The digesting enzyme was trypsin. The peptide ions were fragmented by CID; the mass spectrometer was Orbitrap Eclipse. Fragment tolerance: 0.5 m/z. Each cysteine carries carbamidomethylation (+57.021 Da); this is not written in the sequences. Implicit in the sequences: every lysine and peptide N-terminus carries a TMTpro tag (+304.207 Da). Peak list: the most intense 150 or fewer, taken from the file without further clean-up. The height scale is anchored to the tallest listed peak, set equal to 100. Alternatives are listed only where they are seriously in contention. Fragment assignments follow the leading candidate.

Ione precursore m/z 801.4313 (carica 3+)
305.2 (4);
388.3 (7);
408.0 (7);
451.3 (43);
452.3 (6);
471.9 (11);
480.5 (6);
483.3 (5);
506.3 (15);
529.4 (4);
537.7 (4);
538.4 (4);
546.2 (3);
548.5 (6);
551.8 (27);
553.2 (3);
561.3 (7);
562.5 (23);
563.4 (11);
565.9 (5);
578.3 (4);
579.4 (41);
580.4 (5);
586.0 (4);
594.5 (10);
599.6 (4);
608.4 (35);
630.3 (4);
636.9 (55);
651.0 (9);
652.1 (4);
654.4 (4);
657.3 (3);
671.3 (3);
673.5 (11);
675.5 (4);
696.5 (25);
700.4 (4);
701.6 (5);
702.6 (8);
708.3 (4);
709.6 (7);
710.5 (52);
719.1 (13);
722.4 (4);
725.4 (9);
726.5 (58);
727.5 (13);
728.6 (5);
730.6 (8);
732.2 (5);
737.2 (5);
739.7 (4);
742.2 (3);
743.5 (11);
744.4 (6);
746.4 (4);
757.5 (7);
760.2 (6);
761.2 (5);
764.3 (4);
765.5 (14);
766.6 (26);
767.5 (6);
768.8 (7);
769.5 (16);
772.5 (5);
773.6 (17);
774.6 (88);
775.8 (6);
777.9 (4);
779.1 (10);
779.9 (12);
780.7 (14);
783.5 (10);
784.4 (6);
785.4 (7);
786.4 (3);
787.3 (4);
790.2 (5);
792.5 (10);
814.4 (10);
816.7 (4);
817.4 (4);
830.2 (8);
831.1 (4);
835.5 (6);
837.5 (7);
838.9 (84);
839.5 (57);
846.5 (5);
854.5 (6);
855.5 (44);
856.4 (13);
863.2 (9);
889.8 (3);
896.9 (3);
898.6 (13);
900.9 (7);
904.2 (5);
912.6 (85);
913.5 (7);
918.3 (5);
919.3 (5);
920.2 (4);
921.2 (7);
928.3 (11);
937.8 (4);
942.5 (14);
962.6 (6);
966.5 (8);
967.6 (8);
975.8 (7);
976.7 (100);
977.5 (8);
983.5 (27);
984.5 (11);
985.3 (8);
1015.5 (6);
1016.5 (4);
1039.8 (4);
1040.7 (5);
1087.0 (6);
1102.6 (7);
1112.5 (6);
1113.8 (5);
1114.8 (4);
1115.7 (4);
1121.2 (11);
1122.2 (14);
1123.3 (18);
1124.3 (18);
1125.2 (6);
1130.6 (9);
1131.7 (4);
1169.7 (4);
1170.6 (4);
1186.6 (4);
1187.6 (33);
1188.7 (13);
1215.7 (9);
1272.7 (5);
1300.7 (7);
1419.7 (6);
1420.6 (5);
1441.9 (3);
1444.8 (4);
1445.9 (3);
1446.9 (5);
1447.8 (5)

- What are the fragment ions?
  y1+ (451.3); y2+ (579.4); y3+ (726.5); y4+ (855.5); y5+ (983.5); y6+ (1130.6); y7+ (1187.6); y7++ (594.5); y8+ (1300.7); y8++ (651.0); b2+ (529.4); b3+ (630.3); b4+ (743.5); b5+ (814.4); b6+ (942.5); b6++ (471.9); b7+ (1102.6); b7++ (551.8); b8+ (1215.7); b8++ (608.4); b9+ (1272.7); b9++ (636.9); b10+ (1419.7); b10++ (710.5); b11++ (774.6); b12++ (838.9); b13++ (912.6); b14++ (976.7); y4-H2O+ (837.5); y5-NH3+ (966.5); y6-H2O+ (1112.5); b4-H2O+ (725.4); b11-H2O++ (765.5); y1+ isotope (452.3); y2+ isotope (580.4); y3+ isotope (727.5); b4+ isotope (744.4); y4+ isotope (856.4); y5+ isotope (984.5); y6+ isotope (1131.7); y7+ isotope (1188.7); b10+ isotope (1420.6)

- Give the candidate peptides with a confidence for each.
  SHTLAQCLGFQEFQK
Match confidence: 99%